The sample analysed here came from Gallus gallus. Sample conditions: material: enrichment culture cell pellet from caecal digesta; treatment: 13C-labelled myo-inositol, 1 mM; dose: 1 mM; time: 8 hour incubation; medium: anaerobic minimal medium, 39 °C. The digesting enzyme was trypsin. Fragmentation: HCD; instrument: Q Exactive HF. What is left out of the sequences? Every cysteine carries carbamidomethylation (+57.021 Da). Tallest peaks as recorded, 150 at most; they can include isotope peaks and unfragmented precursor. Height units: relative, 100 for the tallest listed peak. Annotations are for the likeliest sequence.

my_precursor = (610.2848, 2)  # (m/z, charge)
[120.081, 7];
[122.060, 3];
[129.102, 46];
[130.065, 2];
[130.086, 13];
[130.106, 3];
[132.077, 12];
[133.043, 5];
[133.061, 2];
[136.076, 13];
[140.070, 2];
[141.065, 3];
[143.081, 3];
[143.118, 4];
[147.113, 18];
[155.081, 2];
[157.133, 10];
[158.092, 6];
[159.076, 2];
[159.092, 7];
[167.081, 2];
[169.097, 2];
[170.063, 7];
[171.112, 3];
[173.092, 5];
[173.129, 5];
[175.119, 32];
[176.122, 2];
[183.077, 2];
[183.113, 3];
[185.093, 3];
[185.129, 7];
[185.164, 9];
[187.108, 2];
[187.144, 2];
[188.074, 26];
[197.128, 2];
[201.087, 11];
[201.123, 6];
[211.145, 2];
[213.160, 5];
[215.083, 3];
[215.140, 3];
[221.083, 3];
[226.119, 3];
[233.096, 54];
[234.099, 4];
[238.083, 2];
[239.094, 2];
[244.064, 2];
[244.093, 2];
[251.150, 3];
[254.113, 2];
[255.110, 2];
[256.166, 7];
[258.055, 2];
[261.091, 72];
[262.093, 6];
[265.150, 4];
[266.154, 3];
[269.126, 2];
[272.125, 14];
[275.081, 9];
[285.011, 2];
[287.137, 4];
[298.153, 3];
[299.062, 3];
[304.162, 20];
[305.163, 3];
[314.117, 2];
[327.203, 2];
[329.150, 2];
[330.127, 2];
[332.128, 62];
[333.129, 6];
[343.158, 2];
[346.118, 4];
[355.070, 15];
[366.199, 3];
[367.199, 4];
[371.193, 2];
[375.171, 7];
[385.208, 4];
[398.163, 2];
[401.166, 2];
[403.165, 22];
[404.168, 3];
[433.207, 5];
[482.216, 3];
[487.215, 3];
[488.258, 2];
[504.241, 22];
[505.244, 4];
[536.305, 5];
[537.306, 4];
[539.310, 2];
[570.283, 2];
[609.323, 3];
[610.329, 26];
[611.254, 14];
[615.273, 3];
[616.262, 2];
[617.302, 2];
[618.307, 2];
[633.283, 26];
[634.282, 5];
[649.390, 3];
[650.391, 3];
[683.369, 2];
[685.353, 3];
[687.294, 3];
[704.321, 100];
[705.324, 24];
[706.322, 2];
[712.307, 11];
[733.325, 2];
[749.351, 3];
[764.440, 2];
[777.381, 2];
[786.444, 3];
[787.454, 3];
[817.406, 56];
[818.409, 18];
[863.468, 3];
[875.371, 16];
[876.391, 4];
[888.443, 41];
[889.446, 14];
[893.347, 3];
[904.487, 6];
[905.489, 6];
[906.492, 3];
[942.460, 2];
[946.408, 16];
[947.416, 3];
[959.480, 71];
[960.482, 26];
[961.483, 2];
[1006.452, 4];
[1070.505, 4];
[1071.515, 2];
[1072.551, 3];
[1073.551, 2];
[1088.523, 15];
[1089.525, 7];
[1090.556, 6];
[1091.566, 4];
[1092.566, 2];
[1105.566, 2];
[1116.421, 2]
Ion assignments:
y6: 704.321
b2: 261.091
y9: 959.480
b3: 332.128
y7: 817.406
a2: 233.096
y8: 888.443
y1: 175.119
y9 M+1: 960.482
y5: 633.283
y6 M+1: 705.324
b4: 403.165
y4: 504.241
y2: 304.162
y7 M+1: 818.409
y10: 1088.523
int(EAA): 272.125
y8 M+1: 889.446
int(EA): 201.087
int(AI-CO): 157.133
y10 M+1: 1089.525
int(AI): 185.129
a4: 375.171
int(AAI): 256.166
b2 M+1: 262.093
b3 M+1: 333.129
y1-NH3: 158.092
y5 M+1: 634.282
int(EA-CO): 173.092
y3: 433.207
int(EAAI): 385.208
y4 M+1: 505.244
a2 M+1: 234.099
y2-NH3: 287.137
y10-H2O: 1070.505
y5-H2O: 615.273
int(AA): 143.081
y2 M+1: 305.163
y6-NH3: 687.294
b4 M+1: 404.168
y4-NH3: 487.215
y9 M+2: 961.483
b3-H2O: 314.117
int(EAA-H2O): 254.113
int(EA-H2O): 183.077
y9-NH3: 942.460
y6 M+2: 706.322
int(AEAE): 401.166
y1 M+1: 176.122
int(AAIA): 327.203
y5-NH3: 616.262
int(EAE): 330.127
y10-H2O M+1: 1071.515
Candidates, best first:
1) MEAAIAEAEER (secure, 99%)
Mods: none
Theoretical neutral mass: 1218.5551 Da
Explained intensity: 63%
Bonds covered: 10 of 10
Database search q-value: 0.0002